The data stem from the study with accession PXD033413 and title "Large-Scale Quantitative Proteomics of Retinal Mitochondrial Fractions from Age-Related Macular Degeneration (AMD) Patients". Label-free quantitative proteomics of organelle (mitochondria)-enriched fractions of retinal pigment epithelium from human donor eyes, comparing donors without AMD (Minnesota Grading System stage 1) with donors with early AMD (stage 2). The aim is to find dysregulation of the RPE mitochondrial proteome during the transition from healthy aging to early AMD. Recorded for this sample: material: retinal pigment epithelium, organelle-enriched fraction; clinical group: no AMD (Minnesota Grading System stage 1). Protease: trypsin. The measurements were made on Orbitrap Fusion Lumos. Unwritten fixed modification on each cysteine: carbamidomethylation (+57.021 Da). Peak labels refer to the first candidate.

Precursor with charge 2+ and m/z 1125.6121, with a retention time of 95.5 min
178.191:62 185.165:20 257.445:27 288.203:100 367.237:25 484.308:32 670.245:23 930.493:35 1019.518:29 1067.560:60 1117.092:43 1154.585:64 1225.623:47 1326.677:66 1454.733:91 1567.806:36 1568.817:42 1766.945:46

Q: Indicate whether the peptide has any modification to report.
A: No, nothing to report.

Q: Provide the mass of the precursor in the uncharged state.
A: First m/z − 1.00728, then × 2: 2249.210 Da.

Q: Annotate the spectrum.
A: 185.165 -> a2+ | 288.203 -> y2+ | 367.237 -> b4-H2O+ | 484.308 -> b5+ | 930.493 -> y8+ | 1019.518 -> y19++ | 1067.560 -> y9+ | 1117.092 -> precursor-NH3++ | 1154.585 -> y10+ | 1225.623 -> y11+ | 1326.677 -> y12+ | 1454.733 -> y13+ | 1567.806 -> y14+ | 1568.817 -> y14+ isotope | 1766.945 -> y16+

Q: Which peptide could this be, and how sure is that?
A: VLATVQALQTASHLSQQADLR 0.99

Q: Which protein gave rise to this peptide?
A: Dolichyl-diphosphooligosaccharide--protein glycosyltransferase subunit 2 (RPN2, P04844), residues 158 to 178.

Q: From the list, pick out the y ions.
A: y2, y8, y9, y10, y11, y12, y13, y14, y16 and y19.

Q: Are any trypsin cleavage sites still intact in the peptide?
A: No.